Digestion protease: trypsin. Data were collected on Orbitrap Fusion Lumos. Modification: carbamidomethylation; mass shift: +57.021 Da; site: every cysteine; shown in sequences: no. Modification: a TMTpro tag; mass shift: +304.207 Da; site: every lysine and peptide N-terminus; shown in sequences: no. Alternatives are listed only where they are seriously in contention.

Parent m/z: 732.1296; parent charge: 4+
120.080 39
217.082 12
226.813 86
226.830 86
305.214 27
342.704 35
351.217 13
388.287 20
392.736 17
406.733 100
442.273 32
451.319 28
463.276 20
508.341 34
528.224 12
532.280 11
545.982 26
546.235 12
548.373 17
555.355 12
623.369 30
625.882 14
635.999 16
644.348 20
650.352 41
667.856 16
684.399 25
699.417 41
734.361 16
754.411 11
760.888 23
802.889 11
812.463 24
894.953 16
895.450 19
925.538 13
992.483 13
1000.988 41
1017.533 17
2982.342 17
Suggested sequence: HLEQLPDLAHNVETFTMDGK, carrying a sodium ion in place of a proton (+21.982 Da) at an undetermined site
How sure: 90%
Species: Bdellovibrio bacteriovorus; Precursor neutral mass: 2924.489 Da
Assignments: 120.080 imm. F; 305.214 intact tag; 342.704 b3(2+); 406.733 b4(2+); 442.273 b1; 451.319 y1; 463.276 b5(2+); 508.341 y2; 555.355 b2; 623.369 y3; 684.399 b3; 734.361 y10(2+); 754.411 y4; 802.889 y11(2+); 812.463 b4; 894.953 y13(2+); 895.450 y13(2+)+i; 925.538 b5; 992.483 y15-17(2+); 1000.988 y15(2+)